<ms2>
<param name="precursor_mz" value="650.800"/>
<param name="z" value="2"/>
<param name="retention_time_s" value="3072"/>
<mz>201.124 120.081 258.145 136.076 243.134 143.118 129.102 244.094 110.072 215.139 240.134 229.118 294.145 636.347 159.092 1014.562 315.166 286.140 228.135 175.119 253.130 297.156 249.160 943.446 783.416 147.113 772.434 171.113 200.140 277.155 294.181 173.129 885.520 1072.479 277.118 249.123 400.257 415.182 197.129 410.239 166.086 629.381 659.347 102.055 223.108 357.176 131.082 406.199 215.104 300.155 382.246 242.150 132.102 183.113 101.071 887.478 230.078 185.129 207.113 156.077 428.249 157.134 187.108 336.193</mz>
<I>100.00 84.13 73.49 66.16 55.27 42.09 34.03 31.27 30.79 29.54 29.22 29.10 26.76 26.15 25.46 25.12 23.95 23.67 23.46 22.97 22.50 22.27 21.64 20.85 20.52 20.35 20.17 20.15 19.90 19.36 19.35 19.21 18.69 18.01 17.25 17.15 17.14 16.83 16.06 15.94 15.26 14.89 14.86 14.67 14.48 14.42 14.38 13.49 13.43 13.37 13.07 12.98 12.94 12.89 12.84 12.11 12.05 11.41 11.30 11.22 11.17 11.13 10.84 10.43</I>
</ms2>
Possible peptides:
1) DIEC[Carbamidomethyl]FSFINR: 80%
Measured neutral mass: 1299.585 Da
Fragment annotation: y1 (175.119); y5 (636.347); y6 (783.416); y7 (943.446); b2 (229.118); a2 (201.124); Imm-E (102.055); Imm-F (120.081)

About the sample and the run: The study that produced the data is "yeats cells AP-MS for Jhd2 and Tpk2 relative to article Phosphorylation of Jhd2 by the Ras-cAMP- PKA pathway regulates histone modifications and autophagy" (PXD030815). Sample organism: Saccharomyces cerevisiae. Sample details: material: affinity-purified protein complexes from cell lysate; medium: YPD rich medium; time: grown to OD600 1.0; extract: anti-FLAG or IgG bead affinity purification, on-bead trypsin digest. Protease: trypsin. How were the spectra acquired? On Q Exactive HF, using HCD.